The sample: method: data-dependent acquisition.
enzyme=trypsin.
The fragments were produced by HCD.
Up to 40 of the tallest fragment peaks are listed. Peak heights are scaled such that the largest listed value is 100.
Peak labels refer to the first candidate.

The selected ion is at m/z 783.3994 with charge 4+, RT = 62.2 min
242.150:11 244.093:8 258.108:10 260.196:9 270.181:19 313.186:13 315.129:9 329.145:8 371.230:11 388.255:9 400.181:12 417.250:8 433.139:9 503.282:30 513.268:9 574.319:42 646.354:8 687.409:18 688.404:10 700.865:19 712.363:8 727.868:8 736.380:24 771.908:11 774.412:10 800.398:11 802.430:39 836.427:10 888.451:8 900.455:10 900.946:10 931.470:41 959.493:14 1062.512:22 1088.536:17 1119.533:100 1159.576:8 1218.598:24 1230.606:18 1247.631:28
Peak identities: y2 = 260.20 | y3 = 388.26 | y4 = 503.28 | y5 = 574.32 | y6 = 687.41 | y7 = 802.43 | y8 = 931.47 | y9 = 1062.51 | y10 = 1119.53 | y11 = 1218.60 | b3 = 270.18 | b4 = 417.25 | b6 = 646.35 | b8 = 774.41 | b9 = 888.45 | b10 = 959.49 | b11 = 1088.54 | b12 = 1159.58 | b13 = 1230.61 | b14 2+ = 700.87 | b15 2+ = 736.38 | b19 2+ = 900.46 | y3-NH3 = 371.23 | b15-NH3 2+ = 727.87 | int. AK[+42.0106] = 242.15 | int. DQ = 244.09 | int. GAE = 258.11 | int. AAK[+42.0106] = 313.19 | int. NAE = 315.13 | int. AGAE = 329.15 | int. GMED = 433.14
Matches:
1) VAVFTQGANAEAAK[+42.0106]AAGAELVGMEDLADQIK (prob. 0.90)
Mods: acetylation on K14
Mass error: +1.0 ppm
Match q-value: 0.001
Observed mass: 3129.568 Da
Stretches of unproven order: V1-V3, T5-Q6, G7-A8, A16-E19, I30-K31